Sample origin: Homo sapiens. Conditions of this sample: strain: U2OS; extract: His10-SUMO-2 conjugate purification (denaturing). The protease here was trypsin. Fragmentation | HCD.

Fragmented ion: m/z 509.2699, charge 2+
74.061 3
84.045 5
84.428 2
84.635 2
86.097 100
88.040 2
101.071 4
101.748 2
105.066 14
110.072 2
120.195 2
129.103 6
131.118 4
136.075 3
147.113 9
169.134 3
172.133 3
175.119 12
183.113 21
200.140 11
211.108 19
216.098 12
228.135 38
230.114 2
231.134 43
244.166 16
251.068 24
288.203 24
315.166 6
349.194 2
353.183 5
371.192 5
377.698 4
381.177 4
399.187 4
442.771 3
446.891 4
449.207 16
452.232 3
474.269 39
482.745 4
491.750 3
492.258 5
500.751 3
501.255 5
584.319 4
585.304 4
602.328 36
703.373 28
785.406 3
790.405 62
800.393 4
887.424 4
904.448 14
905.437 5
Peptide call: LNSTQGEIR
Estimated probability: 0.99
Not ruled out: none close
Mods: none
Molecular formula: C41H72N14O16
Monoisotopic mass: 1016.5251 Da
Precursor mass error: +0.2 ppm
Share of listed intensity explained: 63%
Cleavages seen: 7 of 8
Protein match: Arginine-glutamic acid dipeptide repeats protein (RERE, Q9P2R6)
Protein positions: 279-287
Precursor neutral mass: 1016.525 Da
Fragment annotation:
74.061 3 imm T
84.045 5 imm E-H2O
84.428 2 n/a
84.635 2 n/a
86.097 100 imm L/I
88.040 2 n/a
101.071 4 imm Q
101.748 2 n/a
105.066 14 n/a
110.072 2 n/a
120.195 2 n/a
129.103 6 n/a
131.118 4 n/a
136.075 3 n/a
147.113 9 n/a
169.134 3 n/a
172.133 3 n/a
175.119 12 y1+
183.113 21 n/a
200.140 11 a2+
211.108 19 b2-NH3+
216.098 12 n/a
228.135 38 b2+
230.114 2 int. TQ
231.134 43 n/a
244.166 16 n/a
251.068 24 n/a
288.203 24 y2+
315.166 6 b3+
349.194 2 n/a
353.183 5 n/a
371.192 5 n/a
377.698 4 n/a
381.177 4 n/a
399.187 4 b4-NH3+
442.771 3 n/a
446.891 4 n/a
449.207 16 n/a
452.232 3 n/a
474.269 39 y4+
482.745 4 n/a
491.750 3 n/a
492.258 5 n/a
500.751 3 precursor-NH3++
501.255 5 n/a
584.319 4 y5-H2O+
585.304 4 y5-NH3+
602.328 36 y5+
703.373 28 y6+
785.406 3 n/a
790.405 62 y7+
800.393 4 n/a
887.424 4 y8-NH3+
904.448 14 y8+
905.437 5 n/a